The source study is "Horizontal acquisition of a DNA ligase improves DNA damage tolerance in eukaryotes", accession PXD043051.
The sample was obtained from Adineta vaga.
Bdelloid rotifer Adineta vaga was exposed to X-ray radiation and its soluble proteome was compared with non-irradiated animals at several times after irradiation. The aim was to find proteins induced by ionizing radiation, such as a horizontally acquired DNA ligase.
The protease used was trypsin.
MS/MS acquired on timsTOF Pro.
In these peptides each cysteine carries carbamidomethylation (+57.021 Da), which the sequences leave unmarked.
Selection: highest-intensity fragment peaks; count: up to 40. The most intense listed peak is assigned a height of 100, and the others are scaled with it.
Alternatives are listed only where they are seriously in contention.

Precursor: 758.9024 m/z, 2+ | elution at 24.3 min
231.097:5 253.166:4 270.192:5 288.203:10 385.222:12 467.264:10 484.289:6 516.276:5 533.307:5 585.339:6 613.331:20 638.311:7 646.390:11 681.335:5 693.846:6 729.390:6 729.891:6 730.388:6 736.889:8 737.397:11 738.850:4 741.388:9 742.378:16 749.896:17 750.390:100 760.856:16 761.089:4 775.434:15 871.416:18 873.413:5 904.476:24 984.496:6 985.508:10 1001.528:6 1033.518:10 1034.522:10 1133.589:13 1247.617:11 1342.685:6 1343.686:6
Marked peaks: 231.10 -> TE internal; 253.17 -> b2-NH3; 270.19 -> b2; 385.22 -> b3; 516.28 -> y4-NH3; 533.31 -> y4; 646.39 -> y5; 693.85 -> y11-NH3^2; 742.38 -> b6; 749.90 -> parent-H2O^2; 750.39 -> parent-NH3^2; 775.43 -> y6; 871.42 -> b7; 984.50 -> b8; 1247.62 -> y10; 1342.69 -> b11; 1343.69 -> b11 13C
Assignment: LRDIEDELKTER - favoured, 80% / LRDIDEELKTER - outside chance, 15%
The order of two neighbouring residues is in doubt.
Precursor neutral mass: 1515.790 Da